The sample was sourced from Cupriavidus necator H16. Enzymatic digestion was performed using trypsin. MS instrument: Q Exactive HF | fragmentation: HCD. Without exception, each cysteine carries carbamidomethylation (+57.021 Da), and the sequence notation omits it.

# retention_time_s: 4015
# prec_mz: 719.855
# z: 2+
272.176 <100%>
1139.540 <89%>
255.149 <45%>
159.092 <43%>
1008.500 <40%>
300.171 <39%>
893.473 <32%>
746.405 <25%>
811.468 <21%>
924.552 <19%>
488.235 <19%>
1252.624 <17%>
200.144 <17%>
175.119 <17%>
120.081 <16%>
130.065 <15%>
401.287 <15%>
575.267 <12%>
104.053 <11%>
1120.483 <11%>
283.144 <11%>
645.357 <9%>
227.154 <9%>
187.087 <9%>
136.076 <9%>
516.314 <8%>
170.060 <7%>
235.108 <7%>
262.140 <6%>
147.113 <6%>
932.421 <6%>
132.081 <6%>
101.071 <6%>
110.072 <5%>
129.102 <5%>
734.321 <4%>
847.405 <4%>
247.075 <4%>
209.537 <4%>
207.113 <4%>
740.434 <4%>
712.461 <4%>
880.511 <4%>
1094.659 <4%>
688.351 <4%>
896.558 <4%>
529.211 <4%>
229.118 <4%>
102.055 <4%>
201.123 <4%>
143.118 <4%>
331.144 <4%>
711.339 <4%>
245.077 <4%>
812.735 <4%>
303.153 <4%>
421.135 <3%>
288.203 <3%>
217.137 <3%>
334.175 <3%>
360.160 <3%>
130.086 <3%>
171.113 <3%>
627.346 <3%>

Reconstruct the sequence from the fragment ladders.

Precursor m/z 719.855, charge 2+, neutral mass 1437.695 Da.

y series from the C-terminal end, starting value H2O + H+ (19.018):
y1 175.119: +156.101 = R
y2 288.203: +113.084 = L/I
y3 401.287: +113.084 = L/I
y4 516.314: +115.027 = D
y5 645.357: +129.043 = E
y6 746.405: +101.048 = T
y7 893.473: +147.068 = F
y8 1008.500: +115.027 = D
y9 1139.540: +131.040 = M
y10 1252.624: +113.084 = L/I
What remains between the final y ion and the whole peptide (MH+)? 186.08 = W

With a calculated mass of 1437.696 Da, WLMDFTEDLIR is the matched peptide. Telling L from I takes more than these masses.

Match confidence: 99%
Annotated peaks:
  272.176 a2+
  1139.540 y9+
  159.092 imm W
  1008.500 y8+
  300.171 b2+
  893.473 y7+
  746.405 y6+
  1252.624 y10+
  175.119 y1+
  120.081 imm F
  401.287 y3+
  104.053 imm M
  645.357 y5+
  516.314 y4+
  247.075 MD internal
  229.118 DL internal
  102.055 imm E
  201.123 DL-CO internal
  711.339 precursor-NH3++
  245.077 ED internal
  288.203 y2+
  360.160 LMD internal
  627.346 y5-H2O+